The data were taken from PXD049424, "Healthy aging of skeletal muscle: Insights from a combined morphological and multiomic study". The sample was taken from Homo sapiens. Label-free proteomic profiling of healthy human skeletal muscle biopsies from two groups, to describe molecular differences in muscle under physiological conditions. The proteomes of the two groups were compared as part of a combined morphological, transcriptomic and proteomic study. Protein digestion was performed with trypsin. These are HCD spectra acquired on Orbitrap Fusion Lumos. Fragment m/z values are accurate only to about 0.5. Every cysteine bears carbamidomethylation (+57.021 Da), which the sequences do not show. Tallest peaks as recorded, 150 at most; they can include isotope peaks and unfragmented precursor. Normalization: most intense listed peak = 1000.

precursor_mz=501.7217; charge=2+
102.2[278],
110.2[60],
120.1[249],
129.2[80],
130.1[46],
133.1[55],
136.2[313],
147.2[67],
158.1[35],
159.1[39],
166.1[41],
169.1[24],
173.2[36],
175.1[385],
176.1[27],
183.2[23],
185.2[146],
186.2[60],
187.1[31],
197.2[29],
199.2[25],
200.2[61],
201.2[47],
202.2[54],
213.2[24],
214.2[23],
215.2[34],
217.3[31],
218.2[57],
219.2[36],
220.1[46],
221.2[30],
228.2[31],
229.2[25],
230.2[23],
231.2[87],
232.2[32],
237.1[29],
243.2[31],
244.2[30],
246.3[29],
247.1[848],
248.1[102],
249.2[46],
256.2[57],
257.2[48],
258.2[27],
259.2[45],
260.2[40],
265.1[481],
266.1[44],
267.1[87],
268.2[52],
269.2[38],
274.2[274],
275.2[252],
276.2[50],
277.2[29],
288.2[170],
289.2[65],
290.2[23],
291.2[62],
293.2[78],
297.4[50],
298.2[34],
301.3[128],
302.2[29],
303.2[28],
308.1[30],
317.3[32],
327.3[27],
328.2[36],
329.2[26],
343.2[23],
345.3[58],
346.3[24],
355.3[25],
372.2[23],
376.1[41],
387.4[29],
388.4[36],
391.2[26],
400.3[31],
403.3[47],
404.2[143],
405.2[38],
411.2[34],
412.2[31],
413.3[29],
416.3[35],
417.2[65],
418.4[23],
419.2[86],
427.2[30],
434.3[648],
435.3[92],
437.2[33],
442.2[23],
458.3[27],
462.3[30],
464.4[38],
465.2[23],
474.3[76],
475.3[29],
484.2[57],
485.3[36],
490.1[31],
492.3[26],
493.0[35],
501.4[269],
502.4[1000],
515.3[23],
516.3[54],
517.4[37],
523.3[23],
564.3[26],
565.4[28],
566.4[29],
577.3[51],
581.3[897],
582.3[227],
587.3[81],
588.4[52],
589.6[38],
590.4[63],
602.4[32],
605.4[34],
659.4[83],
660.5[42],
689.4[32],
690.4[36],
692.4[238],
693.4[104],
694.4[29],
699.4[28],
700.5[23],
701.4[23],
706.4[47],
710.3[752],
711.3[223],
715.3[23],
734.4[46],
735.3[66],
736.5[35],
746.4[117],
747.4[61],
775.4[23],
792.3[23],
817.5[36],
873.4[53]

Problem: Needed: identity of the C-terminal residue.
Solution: Arginine, symbol R.

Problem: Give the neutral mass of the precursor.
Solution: 1001.429 Da, obtained as 2 × (m/z − 1.00728).

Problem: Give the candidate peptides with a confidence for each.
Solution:
1. EYEFCVR - 99%

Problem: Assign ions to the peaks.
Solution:
- 175.1: y(1)
- 274.2: y(2)
- 434.3: y(3)
- 581.3: y(4)
- 710.3: y(5)
- 873.4: y(6)
- 293.2: b(2)
- 692.4: y(5)-H2O
- 404.2: b(3)-H2O
- 102.2: a(1)
- 265.1: a(2)
- 120.1: Imm-F
- 136.2: Imm-Y
- 405.2: b(3)-H2O 13C
- 435.3: y(3) 13C
- 582.3: y(4) 13C
- 711.3: y(5) 13C